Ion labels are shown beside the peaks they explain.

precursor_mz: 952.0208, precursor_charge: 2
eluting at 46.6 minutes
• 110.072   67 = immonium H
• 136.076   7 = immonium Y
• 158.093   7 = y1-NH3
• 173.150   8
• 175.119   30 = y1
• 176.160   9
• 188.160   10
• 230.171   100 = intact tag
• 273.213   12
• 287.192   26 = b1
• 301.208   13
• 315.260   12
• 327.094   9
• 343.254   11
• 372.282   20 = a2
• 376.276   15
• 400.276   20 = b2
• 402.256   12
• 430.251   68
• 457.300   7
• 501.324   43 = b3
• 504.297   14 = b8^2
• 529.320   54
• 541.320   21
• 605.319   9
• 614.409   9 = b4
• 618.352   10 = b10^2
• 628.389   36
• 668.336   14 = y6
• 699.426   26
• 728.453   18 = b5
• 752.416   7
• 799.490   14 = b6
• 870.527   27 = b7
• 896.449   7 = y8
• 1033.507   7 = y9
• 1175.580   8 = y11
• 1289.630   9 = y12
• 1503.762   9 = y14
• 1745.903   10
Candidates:
#1 (tmt)-GITINAAHVEYSTAAR | confident, 99%
Mods: a TMT 6/10/11-plex tag on the N-terminus; Elemental formula: C80[13C]4H136N23[15N]O26; Monoisotopic mass: 1902.0162 Da; Precursor mass error: +5.7 ppm; Explained intensity: 57%; Bond coverage: 10 of 15; Protein match: Elongation factor Tu, mitochondrial (Tufm, Q8BFR5); Position in protein: 105-120; Species: Mus musculus; Measured neutral mass: 1902.027 Da; Order not shown by the fragments: V9-E10, Y11-A15

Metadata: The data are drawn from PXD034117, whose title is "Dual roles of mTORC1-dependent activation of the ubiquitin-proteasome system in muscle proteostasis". Organism: Mus musculus. The proteins had been digested by trypsin. The spectra were recorded on Q Exactive HF.